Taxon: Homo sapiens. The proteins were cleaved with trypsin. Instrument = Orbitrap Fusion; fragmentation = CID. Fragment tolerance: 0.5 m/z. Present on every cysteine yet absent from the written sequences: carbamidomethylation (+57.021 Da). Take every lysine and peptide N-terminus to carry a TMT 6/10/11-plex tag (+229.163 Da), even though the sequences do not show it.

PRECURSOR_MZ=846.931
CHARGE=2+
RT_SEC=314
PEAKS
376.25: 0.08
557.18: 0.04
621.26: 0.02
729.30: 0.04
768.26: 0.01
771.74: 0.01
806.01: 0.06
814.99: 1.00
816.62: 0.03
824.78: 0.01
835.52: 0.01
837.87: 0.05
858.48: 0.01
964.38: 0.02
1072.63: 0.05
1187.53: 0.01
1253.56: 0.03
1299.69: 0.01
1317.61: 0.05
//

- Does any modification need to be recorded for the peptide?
  Yes. Mods: oxidation on M1.

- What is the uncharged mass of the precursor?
  By the relation M = (m/z − 1.00728) × 2, M is 1691.847 Da.

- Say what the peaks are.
  376.25 = y1 | 729.30 = y4 | 1072.63 = y7 | 621.26 = b3 | 835.52 = b5 | 964.38 = b6 | 1317.61 = b9 | 837.87 = p-H2O^2+

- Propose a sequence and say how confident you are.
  {"M[+15.9949]EDTLEHTDK": "99%"}

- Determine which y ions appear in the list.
  y1, y4 and y7.

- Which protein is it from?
  A-kinase anchor protein 12 (AKAP12, Q02952), residues 1239 to 1248.

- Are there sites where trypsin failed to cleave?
  Missed sites: 0.